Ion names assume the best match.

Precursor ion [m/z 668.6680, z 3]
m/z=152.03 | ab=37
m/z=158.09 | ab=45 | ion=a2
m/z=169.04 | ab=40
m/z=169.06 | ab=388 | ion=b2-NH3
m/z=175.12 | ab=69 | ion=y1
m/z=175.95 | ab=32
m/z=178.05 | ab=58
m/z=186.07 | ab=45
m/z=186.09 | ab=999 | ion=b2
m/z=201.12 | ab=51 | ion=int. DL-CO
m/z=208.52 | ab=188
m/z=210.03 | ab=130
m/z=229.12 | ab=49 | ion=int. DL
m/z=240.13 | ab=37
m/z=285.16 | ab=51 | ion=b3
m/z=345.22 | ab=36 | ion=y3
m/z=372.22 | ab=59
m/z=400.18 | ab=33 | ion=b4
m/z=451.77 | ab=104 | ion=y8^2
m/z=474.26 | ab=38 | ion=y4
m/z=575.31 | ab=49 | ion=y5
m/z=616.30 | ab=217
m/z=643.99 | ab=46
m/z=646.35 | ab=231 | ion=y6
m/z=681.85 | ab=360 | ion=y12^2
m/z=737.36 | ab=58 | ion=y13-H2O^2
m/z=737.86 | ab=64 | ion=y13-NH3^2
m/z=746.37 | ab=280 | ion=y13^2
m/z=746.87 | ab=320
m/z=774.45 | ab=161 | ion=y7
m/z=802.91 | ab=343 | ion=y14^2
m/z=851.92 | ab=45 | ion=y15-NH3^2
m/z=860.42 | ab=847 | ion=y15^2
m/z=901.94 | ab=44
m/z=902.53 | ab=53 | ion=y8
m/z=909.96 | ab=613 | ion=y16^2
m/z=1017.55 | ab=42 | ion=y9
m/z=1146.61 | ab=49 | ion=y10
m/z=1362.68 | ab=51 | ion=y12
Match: GQVDLESEEDKKATEVAR
Certainty: secure, 99%
Calculated mass: 2002.9807 Da; Mass error: +0.7 ppm; Share of listed intensity explained: 80%; Protein: Chaperone protein HtpG (htpG, A0A9R0NYC8); Species: Amycolatopsis mediterranei; Measured neutral mass: 2002.982 Da; Order taken from the database: G1-Q2, S7-E8, V16-A17

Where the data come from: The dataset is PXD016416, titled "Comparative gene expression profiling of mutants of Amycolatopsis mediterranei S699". Material from Amycolatopsis mediterranei S699 was analysed. Cells lysed in SDS/DTT buffer with heat-freeze cycles and bead beating, acetone/TCA precipitation, trypsin digestion (in-solution or in-gel), nanoLC C18 reversed-phase with data-dependent MS/MS on an Orbitrap. Conditions of this sample: material: cells. The enzyme used for digestion was trypsin. Acquired on Q Exactive.